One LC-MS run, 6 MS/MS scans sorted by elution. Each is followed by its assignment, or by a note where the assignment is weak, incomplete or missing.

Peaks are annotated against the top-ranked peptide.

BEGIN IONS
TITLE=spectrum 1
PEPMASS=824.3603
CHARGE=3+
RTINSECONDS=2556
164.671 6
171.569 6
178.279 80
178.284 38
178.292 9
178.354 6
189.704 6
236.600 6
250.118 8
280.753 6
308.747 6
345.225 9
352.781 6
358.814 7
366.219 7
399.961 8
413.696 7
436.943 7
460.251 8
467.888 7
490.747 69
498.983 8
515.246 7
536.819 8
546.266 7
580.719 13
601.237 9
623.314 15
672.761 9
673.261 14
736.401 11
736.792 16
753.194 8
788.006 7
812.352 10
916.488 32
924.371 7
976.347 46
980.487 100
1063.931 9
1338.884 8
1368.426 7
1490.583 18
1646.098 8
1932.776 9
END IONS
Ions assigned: none
First choice: unknown
Precursor neutral mass: 2470.059 Da

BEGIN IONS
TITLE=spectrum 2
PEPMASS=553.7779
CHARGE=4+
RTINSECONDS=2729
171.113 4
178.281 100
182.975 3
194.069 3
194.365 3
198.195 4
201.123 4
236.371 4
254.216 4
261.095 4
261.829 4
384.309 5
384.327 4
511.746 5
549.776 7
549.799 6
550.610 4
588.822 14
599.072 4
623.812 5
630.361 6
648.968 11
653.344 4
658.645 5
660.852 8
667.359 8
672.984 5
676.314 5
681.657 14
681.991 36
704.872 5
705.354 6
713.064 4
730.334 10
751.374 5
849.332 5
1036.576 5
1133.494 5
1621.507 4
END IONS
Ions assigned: none
First choice: no peptide assigned
Precursor neutral mass: 2211.082 Da

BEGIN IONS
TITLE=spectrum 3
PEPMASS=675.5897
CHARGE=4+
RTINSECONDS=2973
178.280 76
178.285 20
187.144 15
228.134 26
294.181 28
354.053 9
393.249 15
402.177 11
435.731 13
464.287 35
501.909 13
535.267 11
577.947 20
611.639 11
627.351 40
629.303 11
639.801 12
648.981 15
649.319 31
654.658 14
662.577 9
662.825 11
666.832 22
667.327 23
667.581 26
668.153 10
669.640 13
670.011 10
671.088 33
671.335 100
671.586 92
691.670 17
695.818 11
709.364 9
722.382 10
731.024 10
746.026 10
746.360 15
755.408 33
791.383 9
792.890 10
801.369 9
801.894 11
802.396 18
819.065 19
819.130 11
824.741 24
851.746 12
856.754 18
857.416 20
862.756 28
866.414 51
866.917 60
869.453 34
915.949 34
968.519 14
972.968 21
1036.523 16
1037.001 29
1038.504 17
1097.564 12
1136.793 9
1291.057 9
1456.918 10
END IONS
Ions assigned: 228.134 -> b2, 294.181 -> y2, 393.249 -> y3, 402.177 -> int(TYH), 464.287 -> y4, 501.909 -> b12 3+, 577.947 -> b14 3+, 627.351 -> y5, 629.303 -> b5, 648.981 -> b16 3+, 649.319 -> b16 3+ 13C, 671.088 -> precursor-H2O 4+, 671.335 -> precursor-NH3 4+, 671.586 -> precursor-NH3 4+ 13C, 691.670 -> b17 3+, 746.026 -> b18 3+, 746.360 -> b18 3+ 13C, 755.408 -> y6, 792.890 -> b13-H2O 2+, 801.894 -> b13 2+, 802.396 -> b13 2+ 13C, 824.741 -> y20 3+, 851.746 -> b21 3+, 857.416 -> b14-H2O 2+, 862.756 -> y21 3+, 866.414 -> b14 2+, 866.917 -> b14 2+ 13C, 869.453 -> y7, 915.949 -> b15 2+, 968.519 -> y8, 972.968 -> b16 2+, 1037.001 -> b17 2+, 1097.564 -> y9
First choice: LNTYHPNIHFHEVEVNQYAVFK
Conf.: firm
Modifications: none
Monoisotopic mass: 2698.3292 Da
Precursor mass error: +0.2 ppm
Matched intensity: 66%
Protein match: N-acetyl-alpha-D-glucosaminyl L-malate synthase (bshA, P42982)
Protein positions: 46-67
Precursor neutral mass: 2698.330 Da
Order not shown by the fragments: T3-H5, P6-E12

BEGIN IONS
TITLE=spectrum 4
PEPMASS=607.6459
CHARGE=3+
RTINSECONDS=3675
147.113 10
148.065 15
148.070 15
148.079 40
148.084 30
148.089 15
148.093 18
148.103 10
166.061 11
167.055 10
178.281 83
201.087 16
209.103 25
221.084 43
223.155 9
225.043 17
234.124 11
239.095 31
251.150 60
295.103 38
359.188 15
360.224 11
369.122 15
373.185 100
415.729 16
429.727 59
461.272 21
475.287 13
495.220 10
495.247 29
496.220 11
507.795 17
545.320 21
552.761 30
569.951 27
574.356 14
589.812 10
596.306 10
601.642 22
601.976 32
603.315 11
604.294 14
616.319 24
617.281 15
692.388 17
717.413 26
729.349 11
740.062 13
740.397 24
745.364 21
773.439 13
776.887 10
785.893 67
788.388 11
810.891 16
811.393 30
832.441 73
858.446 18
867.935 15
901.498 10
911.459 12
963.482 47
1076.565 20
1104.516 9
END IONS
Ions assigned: none
First choice: unknown
Precursor neutral mass: 1819.916 Da

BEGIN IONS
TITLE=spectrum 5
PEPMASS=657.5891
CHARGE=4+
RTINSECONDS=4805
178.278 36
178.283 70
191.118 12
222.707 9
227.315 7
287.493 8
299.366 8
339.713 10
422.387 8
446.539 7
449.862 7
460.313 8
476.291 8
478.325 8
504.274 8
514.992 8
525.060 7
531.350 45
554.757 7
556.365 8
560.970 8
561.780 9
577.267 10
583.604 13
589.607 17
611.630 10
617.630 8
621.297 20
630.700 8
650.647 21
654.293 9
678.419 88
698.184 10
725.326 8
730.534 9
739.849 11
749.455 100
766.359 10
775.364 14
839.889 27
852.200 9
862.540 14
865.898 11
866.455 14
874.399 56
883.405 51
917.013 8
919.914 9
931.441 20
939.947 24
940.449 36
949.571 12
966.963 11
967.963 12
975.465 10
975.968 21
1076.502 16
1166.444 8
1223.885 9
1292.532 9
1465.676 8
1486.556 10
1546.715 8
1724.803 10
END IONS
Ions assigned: none
First choice: no reliable match
Precursor neutral mass: 2626.327 Da

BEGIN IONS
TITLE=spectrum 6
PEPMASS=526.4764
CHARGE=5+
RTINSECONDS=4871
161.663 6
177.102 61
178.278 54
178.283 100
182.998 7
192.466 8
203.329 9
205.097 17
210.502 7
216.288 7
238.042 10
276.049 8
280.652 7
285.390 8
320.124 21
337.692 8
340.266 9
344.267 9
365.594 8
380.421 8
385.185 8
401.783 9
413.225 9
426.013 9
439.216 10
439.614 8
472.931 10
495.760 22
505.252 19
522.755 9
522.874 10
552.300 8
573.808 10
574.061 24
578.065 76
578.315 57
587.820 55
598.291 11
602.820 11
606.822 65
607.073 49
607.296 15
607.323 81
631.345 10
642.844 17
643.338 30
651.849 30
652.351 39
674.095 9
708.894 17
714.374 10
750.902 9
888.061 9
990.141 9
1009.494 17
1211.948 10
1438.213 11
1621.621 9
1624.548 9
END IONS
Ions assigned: none
First choice: unidentified
Precursor neutral mass: 2627.346 Da

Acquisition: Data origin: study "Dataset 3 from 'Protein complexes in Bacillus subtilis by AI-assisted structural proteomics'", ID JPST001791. This sample is of Bacillus subtilis subsp. subtilis str. 168 origin. Cells crosslinked in suspension with DSSO, lysed; soluble proteome fractionated by protein SEC into pools; tryptic digestion; crosslinked peptides enriched by SCX and separated by peptide SEC; Orbitrap Fusion Lumos or Q Exactive HF LC-MS/MS. Sample details: strain: 168; material: cells, soluble proteome; treatment: in-cell crosslinking with DSSO; extract: crosslinked peptides enriched by cation exchange and size exclusion chromatography. Peptides were generated by digestion with trypsin. Run on Orbitrap Fusion Lumos.